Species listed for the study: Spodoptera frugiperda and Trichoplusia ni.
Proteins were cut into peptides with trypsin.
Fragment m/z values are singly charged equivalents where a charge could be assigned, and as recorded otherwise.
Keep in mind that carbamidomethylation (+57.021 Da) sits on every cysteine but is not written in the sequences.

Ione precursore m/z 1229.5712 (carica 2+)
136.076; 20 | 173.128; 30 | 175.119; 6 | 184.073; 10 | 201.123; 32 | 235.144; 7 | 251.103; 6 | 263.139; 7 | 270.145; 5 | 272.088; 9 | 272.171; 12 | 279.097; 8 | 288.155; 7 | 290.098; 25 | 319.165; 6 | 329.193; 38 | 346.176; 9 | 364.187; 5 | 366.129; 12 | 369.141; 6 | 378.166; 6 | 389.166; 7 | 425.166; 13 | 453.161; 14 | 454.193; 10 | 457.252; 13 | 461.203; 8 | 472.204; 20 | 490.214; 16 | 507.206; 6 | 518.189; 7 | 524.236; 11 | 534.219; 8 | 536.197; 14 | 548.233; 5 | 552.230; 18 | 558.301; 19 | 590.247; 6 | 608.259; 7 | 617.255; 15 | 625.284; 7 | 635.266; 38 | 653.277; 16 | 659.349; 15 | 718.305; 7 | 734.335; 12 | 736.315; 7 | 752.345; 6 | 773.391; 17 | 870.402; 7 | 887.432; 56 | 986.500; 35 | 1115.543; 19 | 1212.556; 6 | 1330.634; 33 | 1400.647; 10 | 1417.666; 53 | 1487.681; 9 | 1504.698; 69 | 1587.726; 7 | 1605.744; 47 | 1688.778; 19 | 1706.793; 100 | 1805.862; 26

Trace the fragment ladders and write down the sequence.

Neutral mass 2457.128 Da (precursor m/z 1229.5712, 2+).

The y ions, taken from the C-terminus, build up from water plus a proton (19.018):
y1 175.119: +156.101 = R
y2 272.171: +97.052 = P
y3 329.193: +57.022 = G
y4 457.252: +128.059 = Q
y5 558.301: +101.049 = T
y6 659.349: +101.048 = T
y7 773.391: +114.042 = N
y8 887.432: +114.041 = N
y9 986.500: +99.068 = V
y10 1115.543: +129.043 = E
y12 1330.634: +215.091 = a gap (could be N + T, or Q + S, in either order)
y13 1417.666: +87.032 = S
y14 1504.698: +87.032 = S
y15 1605.744: +101.046 = T
y16 1706.793: +101.049 = T
y17 1805.862: +99.069 = V
Last y ion to whole peptide (MH+): 652.27 = a gap (residues unknown)

b ladder (N-terminus first), start = proton (1.007):
b2 201.123: +200.116 = a gap (could be L/I + S, or T + V, in either order)
b3 288.155: +87.032 = S
b5 490.214: +202.059 = a gap (could be A + M, or D + S, in either order)
b6 653.277: +163.063 = Y
b7 752.345: +99.068 = V

Partial sequence: [200.116 Da]S[202.059 Da]YVTTSS[215.091 Da]EVNNTTQGPR.

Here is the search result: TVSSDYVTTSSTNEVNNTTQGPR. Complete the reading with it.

200.116 = TV (calculated 200.116)
202.059 = SD (calculated 202.059)
215.091 = TN (calculated 215.091)
Its calculated mass is 2457.126 Da, and the precursor gives 2457.128.

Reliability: 99%
Ions assigned: 175.119 is y1 +R, 272.171 is y2 +P, 329.193 is y3 +G, 457.252 is y4 +Q, 558.301 is y5 +T, 659.349 is y6 +T, 773.391 is y7 +N, 887.432 is y8 +N, 986.500 is y9 +V, 1115.543 is y10 +E, 1330.634 is y12 +TN, 1417.666 is y13 +S, 1504.698 is y14 +S, 1605.744 is y15 +T, 1706.793 is y16 +T, 1805.862 is y17 +V, 201.123 is b2 +TV, 288.155 is b3 +S, 490.214 is b5 +SD, 653.277 is b6 +Y, 752.345 is b7 +V, 870.402 is y8-NH3, 1212.556 is y11-NH3, 1400.647 is y13-NH3, 1487.681 is y14-NH3, 1587.726 is y15-H2O, 1688.778 is y16-H2O, 270.145 is b3-H2O, 472.204 is b5-H2O, 635.266 is b6-H2O, 734.335 is b7-H2O, 173.128 is a2, 625.284 is a6, 235.144 is int. YV-CO, 251.103 is int. DY-CO, 263.139 is int. YV, 272.088 is int. SSD-H2O, 279.097 is int. DY, 290.098 is int. SSD, 346.176 is int. YVT-H2O, 364.187 is int. YVT, 366.129 is int. SDY, 378.166 is int. DYV, 389.166 is int. VSSD, 453.161 is int. SSDY, 136.076 is immonium Y